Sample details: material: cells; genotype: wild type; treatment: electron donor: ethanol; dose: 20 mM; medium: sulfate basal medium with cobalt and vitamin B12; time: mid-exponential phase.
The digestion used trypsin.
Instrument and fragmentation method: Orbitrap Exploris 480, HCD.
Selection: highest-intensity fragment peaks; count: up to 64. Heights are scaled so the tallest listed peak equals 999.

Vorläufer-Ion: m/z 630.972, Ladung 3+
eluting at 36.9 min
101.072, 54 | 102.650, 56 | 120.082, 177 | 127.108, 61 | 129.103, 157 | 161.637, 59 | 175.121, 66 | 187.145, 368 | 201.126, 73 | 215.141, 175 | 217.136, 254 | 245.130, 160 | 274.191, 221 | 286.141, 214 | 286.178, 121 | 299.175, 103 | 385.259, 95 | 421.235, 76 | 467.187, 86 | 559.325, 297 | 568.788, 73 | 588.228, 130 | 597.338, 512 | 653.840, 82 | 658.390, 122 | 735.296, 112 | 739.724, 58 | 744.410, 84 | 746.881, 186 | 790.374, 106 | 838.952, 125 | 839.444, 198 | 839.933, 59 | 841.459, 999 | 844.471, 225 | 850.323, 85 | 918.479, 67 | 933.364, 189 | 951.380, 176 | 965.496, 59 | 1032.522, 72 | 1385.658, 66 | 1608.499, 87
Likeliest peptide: FGHDMFDTVPFPDIPR
Confidence: 0.99
Modified residues: none
Theoretical neutral mass: 1889.8771 Da
Intensity explained: 50%
Bond coverage: 9 of 15
Neutral mass: 1889.894 Da
Assigned peaks: 175.121: y1; 385.259: y3; 597.338: y5; 299.175: y5^2+; 744.410: y6; 841.459: y7; 421.235: y7^2+; 588.228: b5; 735.296: b6; 850.323: b7; 951.380: b8; 933.364: b8-H2O; 467.187: b8-H2O^2+; 201.126: TV internal; 217.136: PF-CO internal; 245.130: PF internal; 120.082: immonium F